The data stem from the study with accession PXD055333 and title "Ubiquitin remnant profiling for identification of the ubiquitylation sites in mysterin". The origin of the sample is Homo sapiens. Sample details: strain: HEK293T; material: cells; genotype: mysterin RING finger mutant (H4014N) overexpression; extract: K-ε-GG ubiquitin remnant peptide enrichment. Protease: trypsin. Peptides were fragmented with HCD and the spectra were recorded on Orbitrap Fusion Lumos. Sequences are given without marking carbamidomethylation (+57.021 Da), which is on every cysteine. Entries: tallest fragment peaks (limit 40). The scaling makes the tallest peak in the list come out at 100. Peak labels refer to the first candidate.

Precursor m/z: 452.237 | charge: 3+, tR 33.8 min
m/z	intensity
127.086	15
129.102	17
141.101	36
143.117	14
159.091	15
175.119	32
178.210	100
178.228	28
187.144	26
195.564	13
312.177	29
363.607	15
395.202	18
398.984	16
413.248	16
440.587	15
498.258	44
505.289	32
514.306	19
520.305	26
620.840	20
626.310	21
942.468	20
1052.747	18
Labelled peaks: imm. W at 159.091; y1 at 175.119; y2 at 312.177; b3 at 413.248; y3 at 498.258; b4 at 514.306; y4 at 626.310; y7 at 942.468
Candidates:
  K[GG]AVTTNQWHR 0.99
Mods: a diglycine remnant of ubiquitin on K1 | Molecular formula: C58H91N21O17 | Matched intensity: 32% | Cleavages seen: 6 of 9 | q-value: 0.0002 | Organism: Homo sapiens | Precursor neutral mass: 1353.689 Da | Order taken from the database: K1-V3, T5-N6